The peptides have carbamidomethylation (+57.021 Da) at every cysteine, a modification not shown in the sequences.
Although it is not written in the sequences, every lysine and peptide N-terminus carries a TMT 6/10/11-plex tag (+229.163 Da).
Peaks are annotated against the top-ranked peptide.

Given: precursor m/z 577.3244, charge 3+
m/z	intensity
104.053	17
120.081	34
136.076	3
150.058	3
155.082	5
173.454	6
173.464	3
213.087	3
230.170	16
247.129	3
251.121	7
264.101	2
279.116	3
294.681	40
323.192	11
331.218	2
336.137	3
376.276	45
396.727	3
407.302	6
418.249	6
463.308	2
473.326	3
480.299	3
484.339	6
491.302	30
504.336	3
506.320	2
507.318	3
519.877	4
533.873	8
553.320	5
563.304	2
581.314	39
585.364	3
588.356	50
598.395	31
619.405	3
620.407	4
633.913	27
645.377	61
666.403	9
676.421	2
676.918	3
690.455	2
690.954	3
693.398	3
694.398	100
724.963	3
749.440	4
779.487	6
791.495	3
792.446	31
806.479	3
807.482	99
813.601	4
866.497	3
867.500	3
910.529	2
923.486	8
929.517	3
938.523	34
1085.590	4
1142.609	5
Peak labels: 104.05 M immonium; 120.08 F immonium; 136.08 Y immonium; 155.08 int(GP); 213.09 int(PD); 230.17 cleaved tag; 251.12 int(MF-CO); 279.12 int(MF); 294.68 y3++; 323.19 y4++; 331.22 b1+; 336.14 int(MFG); 376.28 y1+; 396.73 y5++; 418.25 b2+; 491.30 y2+; 553.32 a3+; 563.30 b3-H2O+; 581.31 b3+; 588.36 y3+; 645.38 y4+; 666.40 a4+; 694.40 b4+; 779.49 a5+; 792.45 y5+; 807.48 b5+; 910.53 a6+; 923.49 y6+; 938.52 b6+; 1085.59 b7+; 1142.61 b8+
Rank 1: TSYIIMFGPDK, 0.99
Error: -0.7 ppm; Explained intensity: 80%; Backbone bonds with an ion: 10 of 10; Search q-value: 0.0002; Source protein: Calmegin (CLGN, O14967); Protein positions: 174-184; Precursor neutral mass: 1728.951 Da

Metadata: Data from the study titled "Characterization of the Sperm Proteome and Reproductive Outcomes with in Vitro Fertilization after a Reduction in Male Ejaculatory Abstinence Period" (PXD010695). This sample is of Homo sapiens origin. Conditions of this sample: material: sperm from semen; clinical group: normal. Proteins were subjected to digestion with trypsin. Spectra from Orbitrap Fusion, fragmentation method HCD.